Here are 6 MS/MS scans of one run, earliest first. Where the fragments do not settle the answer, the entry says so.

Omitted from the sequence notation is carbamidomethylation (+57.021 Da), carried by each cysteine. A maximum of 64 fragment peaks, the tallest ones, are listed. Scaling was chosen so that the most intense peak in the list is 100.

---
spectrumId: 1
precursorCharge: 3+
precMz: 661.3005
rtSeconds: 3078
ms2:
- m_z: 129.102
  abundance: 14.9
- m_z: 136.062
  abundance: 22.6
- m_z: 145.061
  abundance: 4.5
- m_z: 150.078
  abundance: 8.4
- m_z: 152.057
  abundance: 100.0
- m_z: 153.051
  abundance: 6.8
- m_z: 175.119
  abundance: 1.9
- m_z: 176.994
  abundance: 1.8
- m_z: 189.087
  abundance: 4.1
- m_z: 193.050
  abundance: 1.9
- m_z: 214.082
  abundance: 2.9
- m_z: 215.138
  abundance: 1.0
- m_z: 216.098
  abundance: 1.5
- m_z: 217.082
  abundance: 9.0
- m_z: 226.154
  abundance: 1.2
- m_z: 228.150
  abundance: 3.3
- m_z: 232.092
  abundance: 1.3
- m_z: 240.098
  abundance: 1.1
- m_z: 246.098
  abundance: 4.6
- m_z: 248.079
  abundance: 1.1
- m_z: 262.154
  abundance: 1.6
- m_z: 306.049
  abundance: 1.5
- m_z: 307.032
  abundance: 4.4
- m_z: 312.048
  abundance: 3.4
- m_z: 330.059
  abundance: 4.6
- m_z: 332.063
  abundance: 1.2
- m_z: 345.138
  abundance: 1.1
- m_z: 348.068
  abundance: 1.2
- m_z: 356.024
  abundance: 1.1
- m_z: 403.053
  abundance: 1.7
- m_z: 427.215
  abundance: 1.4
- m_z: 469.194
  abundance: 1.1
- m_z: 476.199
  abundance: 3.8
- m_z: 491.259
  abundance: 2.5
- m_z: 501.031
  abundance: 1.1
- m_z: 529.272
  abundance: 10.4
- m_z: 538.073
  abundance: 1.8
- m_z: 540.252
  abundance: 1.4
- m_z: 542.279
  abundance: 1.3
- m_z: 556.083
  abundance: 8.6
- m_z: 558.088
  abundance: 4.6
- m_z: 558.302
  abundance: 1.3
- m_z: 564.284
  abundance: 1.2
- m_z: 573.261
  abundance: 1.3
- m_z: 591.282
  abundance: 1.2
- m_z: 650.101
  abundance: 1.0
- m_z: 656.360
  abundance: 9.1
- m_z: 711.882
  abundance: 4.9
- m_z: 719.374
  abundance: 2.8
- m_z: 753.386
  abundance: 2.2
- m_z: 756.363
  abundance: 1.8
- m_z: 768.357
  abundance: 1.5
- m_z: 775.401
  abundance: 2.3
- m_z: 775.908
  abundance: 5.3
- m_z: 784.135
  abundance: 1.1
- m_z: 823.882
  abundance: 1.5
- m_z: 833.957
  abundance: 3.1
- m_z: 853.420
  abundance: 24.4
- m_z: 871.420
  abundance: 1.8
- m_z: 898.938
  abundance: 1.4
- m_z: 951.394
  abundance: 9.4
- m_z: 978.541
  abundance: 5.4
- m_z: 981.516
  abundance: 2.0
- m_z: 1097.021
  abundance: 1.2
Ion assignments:
175.119 y(1) +R
529.272 y(4) +PQE
951.394 y(8)
476.199 y(8)++
540.252 y(9)++ +K
768.357 y(13)++
145.061 b(2) +SG
232.092 b(3) +S
756.363 y(7)-H3PO4
853.420 y(8)-H3PO4
427.215 y(8)-H3PO4++
981.516 y(9)-H3PO4
491.259 y(9)-H3PO4++
719.374 y(13)-H3PO4++
898.938 y(17)-H3PO4++
214.082 b(3)-H2O
345.138 int SQE
Rank 1: SGSSQELDVKPSAS[+79.9663]PQER (85%); alternatively SGSSQELDVKPS[+79.9663]ASPQER (15%)
Too few site-determining ions to place the modification firmly.
Modified residues: phosphorylation on S14
Calculated mass: 1980.8790 Da
Intensity explained: 22%
Order taken from the database: S1-G2, S4-Q5, E6-V9, P11-S14, P15-E17

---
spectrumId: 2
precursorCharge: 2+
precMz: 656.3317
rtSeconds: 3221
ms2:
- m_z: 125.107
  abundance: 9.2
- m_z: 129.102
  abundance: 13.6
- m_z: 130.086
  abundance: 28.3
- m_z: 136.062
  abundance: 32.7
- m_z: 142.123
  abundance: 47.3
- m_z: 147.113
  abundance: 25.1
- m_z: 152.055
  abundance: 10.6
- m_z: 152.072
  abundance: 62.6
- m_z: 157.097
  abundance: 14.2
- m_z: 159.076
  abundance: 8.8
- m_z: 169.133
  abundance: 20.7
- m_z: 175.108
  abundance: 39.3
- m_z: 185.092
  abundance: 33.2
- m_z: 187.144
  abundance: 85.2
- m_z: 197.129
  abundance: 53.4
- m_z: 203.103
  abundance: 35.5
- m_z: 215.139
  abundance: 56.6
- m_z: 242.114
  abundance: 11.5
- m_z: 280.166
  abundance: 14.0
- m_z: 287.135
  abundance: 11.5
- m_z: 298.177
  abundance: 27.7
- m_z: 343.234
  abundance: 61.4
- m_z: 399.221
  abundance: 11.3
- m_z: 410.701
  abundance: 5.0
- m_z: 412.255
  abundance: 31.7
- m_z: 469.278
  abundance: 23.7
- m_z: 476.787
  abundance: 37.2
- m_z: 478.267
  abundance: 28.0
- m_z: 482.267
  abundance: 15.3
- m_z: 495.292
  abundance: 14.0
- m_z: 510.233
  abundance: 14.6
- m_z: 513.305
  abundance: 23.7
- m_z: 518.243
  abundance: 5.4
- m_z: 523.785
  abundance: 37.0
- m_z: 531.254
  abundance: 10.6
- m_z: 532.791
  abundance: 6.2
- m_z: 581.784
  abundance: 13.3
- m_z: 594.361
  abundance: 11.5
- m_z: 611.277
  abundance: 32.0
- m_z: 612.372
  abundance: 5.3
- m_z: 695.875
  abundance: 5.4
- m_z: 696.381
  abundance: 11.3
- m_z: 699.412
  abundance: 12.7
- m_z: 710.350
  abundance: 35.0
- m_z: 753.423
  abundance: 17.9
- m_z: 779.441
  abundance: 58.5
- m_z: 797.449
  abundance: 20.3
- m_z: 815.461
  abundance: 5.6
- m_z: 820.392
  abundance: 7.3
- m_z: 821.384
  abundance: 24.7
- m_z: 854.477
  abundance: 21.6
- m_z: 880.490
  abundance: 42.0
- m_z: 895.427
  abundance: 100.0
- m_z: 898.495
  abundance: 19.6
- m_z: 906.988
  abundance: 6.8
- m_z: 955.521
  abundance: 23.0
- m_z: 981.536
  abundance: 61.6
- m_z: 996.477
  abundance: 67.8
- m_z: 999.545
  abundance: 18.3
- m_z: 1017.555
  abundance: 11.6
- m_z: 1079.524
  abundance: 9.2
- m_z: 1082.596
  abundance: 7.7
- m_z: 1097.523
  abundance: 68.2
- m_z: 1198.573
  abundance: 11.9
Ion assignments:
147.113 y(1) +K
343.234 y(3) +PV
510.233 y(4) +S[+79.9663]
611.277 y(5) +T
710.350 y(6) +V
895.427 y(8) +GQ
996.477 y(9) +T
1097.523 y(10) +T
1198.573 y(11) +T
215.139 b(2) +LT
129.102 y(1)-H2O
130.086 y(1)-NH3
412.255 y(4)-H3PO4
513.305 y(5)-H3PO4
612.372 y(6)-H3PO4
820.392 y(7)-H2O
821.384 y(7)-NH3
410.701 y(7)-H2O++
797.449 y(8)-H3PO4
898.495 y(9)-H3PO4
999.545 y(10)-H3PO4
197.129 b(2)-H2O
298.177 b(3)-H2O
399.221 b(4)-H2O
187.144 a(2)
159.076 int TG
175.108 int TT-CO
185.092 int TT-H2O
203.103 int TT
287.135 int TGQ
Rank 1: LTTTGQVTS[+79.9663]PVK (99%)
Modified residues: phosphorylation on S9
Calculated mass: 1310.6483 Da
Intensity explained: 58%
Order taken from the database: G5-Q6, P10-V11

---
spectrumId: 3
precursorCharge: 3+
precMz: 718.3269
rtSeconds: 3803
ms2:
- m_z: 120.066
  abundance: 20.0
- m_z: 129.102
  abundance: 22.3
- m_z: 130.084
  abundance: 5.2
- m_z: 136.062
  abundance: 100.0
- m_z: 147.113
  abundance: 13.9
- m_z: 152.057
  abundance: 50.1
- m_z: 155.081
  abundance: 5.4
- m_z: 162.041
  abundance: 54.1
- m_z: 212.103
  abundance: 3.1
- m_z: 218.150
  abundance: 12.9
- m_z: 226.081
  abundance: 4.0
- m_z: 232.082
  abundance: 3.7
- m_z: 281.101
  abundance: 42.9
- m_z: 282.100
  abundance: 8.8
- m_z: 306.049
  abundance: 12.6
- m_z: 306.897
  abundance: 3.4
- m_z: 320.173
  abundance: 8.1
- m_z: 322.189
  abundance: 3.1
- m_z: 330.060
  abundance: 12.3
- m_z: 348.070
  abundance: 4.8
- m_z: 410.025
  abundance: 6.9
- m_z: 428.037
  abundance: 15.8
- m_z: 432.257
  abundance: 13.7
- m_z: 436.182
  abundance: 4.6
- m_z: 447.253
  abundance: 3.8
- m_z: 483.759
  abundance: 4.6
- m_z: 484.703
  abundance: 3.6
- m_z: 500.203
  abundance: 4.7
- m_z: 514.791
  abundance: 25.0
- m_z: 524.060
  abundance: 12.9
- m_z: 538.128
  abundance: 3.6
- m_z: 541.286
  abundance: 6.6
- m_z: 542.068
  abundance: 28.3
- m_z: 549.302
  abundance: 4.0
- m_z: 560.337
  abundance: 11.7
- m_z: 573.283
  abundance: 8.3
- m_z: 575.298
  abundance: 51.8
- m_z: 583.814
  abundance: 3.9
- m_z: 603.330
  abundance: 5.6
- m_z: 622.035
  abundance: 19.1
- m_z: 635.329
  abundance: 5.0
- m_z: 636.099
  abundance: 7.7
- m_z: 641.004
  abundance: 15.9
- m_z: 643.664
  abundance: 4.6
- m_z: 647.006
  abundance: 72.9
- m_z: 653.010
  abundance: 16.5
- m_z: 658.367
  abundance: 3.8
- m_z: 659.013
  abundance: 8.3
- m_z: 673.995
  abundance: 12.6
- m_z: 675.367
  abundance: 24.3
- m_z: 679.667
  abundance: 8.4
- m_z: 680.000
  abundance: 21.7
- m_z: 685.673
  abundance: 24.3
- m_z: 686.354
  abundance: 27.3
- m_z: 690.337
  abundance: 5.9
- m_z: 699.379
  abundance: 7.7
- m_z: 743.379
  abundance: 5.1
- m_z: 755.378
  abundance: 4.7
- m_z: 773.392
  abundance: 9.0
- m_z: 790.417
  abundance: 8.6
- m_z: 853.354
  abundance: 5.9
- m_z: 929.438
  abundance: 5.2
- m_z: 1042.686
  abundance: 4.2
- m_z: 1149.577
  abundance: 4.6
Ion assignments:
147.113 y(1) +K
218.150 y(2) +A
447.253 y(4) +TQ
560.337 y(5) +L
675.367 y(6) +D
514.791 y(9)++ +PQK
320.173 b(2) +RY
436.182 b(7)++
129.102 y(1)-H2O
130.084 y(1)-NH3
549.302 y(10)-H3PO4++
573.283 b(5)-H3PO4
686.354 b(6)-H3PO4
773.392 b(7)-H3PO4
853.354 b(7)-H2O
685.673 p-H3PO4+++
Rank 1: RYPSS[+79.9663]ISSS[+79.9663]PQKDLTQAK (50%); alternatively RYPS[+79.9663]SISSS[+79.9663]PQKDLTQAK (40%)
Too few site-determining ions to place the modification firmly.

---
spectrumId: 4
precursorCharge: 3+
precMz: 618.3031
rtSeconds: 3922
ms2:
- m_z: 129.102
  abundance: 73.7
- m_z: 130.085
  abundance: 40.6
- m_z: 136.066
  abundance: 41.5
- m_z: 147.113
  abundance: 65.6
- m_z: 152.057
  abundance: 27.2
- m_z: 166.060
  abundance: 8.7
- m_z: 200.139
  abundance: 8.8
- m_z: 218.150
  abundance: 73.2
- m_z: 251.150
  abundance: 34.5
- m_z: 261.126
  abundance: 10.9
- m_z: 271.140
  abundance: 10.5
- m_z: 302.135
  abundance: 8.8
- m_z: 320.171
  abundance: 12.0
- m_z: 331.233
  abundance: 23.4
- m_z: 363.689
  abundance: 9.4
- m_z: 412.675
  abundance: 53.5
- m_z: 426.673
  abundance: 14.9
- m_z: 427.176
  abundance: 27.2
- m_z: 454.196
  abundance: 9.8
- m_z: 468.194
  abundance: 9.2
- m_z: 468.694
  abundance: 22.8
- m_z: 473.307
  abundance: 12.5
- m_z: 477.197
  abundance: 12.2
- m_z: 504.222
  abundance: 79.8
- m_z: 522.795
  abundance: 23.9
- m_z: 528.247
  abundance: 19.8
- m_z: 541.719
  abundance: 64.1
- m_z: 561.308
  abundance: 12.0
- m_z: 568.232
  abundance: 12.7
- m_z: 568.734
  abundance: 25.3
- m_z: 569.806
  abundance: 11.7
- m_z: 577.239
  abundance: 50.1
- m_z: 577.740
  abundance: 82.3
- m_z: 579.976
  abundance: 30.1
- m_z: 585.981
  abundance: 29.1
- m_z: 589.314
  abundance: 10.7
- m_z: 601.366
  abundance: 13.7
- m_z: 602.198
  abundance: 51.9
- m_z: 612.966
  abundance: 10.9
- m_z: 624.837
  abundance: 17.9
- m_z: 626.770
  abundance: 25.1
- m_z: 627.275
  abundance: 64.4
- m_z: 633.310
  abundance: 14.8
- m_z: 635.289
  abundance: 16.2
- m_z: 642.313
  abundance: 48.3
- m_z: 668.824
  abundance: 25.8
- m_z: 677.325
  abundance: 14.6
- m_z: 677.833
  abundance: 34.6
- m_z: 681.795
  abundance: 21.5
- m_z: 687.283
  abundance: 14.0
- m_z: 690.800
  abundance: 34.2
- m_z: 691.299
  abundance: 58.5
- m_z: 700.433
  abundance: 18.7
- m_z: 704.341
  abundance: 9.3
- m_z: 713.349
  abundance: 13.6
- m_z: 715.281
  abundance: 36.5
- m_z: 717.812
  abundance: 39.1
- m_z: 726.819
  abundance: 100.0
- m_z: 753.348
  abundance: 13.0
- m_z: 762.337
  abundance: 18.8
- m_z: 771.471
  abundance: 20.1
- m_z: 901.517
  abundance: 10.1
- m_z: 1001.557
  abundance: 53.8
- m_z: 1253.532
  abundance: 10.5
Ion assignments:
147.113 y(1) +K
218.150 y(2) +A
331.233 y(3) +L
473.307 y(5) +AA
601.366 y(6) +Q
700.433 y(7) +V
771.471 y(8) +A
1001.557 y(10) +TE
320.171 b(2) +YR
602.198 b(4) +S[+79.9663]D
715.281 b(5) +I
426.673 b(6)++ +H
477.197 b(7)++ +T
541.719 b(8)++ +E
577.239 b(9)++ +A
626.770 b(10)++ +V
690.800 b(11)++ +Q
129.102 y(1)-H2O
130.085 y(1)-NH3
200.139 y(2)-H2O
504.222 b(4)-H3PO4
468.194 b(7)-H2O++
528.247 b(9)-H3PO4++
568.232 b(9)-H2O++
681.795 b(11)-H2O++
677.325 b(12)-H3PO4++
717.812 b(12)-NH3++
687.283 a(5)
251.150 int IH
271.140 int QAA
302.135 int TEA
Rank 1: YRS[+79.9663]DIHTEAVQAALAK (98%)
Modified residues: phosphorylation on S3
Calculated mass: 1851.8880 Da
Intensity explained: 52%
Order taken from the database: Y1-R2, S3-D4

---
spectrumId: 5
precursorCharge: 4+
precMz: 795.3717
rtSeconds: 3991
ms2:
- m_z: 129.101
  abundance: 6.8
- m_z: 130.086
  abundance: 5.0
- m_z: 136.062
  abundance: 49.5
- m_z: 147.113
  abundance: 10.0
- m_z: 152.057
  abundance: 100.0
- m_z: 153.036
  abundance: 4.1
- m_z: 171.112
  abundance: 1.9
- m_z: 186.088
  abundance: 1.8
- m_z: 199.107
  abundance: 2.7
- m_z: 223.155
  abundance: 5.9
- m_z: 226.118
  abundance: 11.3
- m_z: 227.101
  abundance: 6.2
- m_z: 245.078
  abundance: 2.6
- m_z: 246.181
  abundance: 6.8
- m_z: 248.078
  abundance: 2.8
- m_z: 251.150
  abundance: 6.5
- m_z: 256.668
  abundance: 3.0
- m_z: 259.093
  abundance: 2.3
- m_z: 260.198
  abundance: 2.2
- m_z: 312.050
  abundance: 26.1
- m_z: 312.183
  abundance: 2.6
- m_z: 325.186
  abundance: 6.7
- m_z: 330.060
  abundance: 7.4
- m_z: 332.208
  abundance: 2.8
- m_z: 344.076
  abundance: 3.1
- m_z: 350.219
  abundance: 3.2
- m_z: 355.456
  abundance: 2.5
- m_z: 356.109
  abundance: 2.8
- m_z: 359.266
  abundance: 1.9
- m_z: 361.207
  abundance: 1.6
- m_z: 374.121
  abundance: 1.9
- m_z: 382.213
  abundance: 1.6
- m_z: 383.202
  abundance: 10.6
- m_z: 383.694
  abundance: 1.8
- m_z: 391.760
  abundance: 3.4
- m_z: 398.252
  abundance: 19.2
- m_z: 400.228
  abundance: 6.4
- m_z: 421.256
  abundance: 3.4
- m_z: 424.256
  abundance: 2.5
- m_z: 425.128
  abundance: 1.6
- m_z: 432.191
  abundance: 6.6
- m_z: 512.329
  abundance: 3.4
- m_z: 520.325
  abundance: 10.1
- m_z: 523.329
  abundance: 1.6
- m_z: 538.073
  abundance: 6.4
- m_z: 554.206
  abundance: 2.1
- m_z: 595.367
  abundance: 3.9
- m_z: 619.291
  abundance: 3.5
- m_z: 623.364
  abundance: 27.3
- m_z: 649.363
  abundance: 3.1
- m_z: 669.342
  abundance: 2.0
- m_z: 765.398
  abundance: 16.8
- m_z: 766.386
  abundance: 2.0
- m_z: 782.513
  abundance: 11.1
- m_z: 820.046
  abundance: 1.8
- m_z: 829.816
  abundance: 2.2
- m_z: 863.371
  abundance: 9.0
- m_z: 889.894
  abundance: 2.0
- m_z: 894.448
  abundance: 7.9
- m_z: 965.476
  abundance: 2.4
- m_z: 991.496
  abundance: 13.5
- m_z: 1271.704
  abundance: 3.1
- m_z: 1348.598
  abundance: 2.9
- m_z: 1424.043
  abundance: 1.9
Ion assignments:
147.113 y(1) +K
260.198 y(2) +L
359.266 y(3) +V
782.513 y(7)
391.760 y(7)++
398.252 b(3) +RIQ
623.364 b(5) +PQ
312.183 b(5)++
129.101 y(1)-H2O
130.086 y(1)-NH3
400.228 b(7)-H2O++
595.367 a(5)
Rank 1: RIQPQPPDEDGDHS[+79.9663]DKEDEQPQVVVLK (90%)
Modified residues: phosphorylation on S14
Calculated mass: 3177.4616 Da
Intensity explained: 20%
Order taken from the database: R1-Q3, P4-Q5, P6-Q20, P21-V24

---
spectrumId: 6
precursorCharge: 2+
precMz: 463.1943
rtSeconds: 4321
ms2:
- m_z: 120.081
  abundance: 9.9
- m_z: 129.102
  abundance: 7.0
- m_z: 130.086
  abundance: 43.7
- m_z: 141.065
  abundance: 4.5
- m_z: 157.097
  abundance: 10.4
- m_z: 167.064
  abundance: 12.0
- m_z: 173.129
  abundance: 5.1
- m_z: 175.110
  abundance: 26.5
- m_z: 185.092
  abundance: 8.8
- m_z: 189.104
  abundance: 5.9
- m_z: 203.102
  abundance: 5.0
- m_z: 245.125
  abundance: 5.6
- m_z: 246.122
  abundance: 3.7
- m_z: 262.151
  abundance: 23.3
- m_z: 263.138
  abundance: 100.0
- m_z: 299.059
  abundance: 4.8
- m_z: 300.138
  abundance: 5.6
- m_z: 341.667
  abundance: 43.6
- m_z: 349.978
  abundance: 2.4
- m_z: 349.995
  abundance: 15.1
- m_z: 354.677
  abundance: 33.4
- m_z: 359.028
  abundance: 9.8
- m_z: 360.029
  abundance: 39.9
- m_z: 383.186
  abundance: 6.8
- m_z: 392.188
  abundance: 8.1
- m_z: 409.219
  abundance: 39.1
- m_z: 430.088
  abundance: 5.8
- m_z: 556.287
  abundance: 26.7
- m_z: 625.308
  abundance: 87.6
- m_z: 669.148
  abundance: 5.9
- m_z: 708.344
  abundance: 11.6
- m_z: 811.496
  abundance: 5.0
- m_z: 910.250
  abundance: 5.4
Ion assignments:
262.151 y(2) +SR
409.219 y(3) +F
556.287 y(4) +F
203.102 b(2) +TT
245.125 y(2)-NH3
392.188 y(3)-NH3
625.308 y(5)-H3PO4
185.092 b(2)-H2O
175.110 a(2)
120.081 immonium F
Rank 1: TTS[+79.9663]FFSR (95%)
Modified residues: phosphorylation on S3
Calculated mass: 924.3742 Da
Intensity explained: 38%
Order taken from the database: S6-R7

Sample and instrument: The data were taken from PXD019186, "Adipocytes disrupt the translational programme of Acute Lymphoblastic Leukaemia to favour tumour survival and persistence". The sample material stems from Homo sapiens. The study asks how bone marrow adipocytes change the signalling of acute lymphoblastic leukaemia cells. Nalm-6 cells were co-cultured with 3T3-L1 adipocytes or pre-adipocytes for 24 or 72 h, then profiled by label-free phosphoproteomics. There were two biological replicates per condition, each injected twice. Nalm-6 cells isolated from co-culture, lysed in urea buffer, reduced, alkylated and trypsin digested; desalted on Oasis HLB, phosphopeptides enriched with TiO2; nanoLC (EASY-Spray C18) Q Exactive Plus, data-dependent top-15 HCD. Protein digestion was performed with trypsin.